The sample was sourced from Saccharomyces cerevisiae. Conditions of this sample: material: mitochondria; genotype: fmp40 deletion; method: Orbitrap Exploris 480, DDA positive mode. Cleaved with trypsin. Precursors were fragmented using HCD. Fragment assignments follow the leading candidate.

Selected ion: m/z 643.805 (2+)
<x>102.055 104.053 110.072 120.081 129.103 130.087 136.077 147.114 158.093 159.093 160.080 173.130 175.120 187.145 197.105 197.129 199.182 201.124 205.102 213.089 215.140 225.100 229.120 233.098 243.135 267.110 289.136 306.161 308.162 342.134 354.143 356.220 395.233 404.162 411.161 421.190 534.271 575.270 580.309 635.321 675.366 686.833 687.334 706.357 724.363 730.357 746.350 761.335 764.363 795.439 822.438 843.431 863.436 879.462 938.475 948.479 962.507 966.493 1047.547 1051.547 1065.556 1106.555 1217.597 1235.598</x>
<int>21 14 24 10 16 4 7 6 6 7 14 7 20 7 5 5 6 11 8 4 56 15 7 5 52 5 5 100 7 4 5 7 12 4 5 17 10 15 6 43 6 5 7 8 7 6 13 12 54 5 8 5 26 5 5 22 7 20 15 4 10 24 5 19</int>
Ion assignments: y1 147.114; y5 575.270; y7 761.335; b4 395.233; y1-H2O 129.103; y1-NH3 130.087; a2 197.129; imm E 102.055; imm M 104.053
Proposed peptides:
  [Gln->pyro-Glu]-QLIGMGEPDESK [90%]
Chemical formula: C54H87N13O21S
Calculated mass: 1285.5860 Da
Share of listed intensity explained: 12%
Backbone bonds with an ion: 4 of 11
From protein: Putative N-terminal acetyltransferase 2 (NAT2, P37293)
Organism: Saccharomyces cerevisiae
Probably mixed in: LEILSHEGSVVETIDMR, 3+, precursor 643.34. Ions: y1 175.120; b2 243.135; y2 306.161; b3 356.220; y3 421.190; y4 534.271; y5 635.321; y6 764.363; b7 822.438; b8 879.462; b9 966.493; b10 1065.556; y10 1106.555; y11 1235.598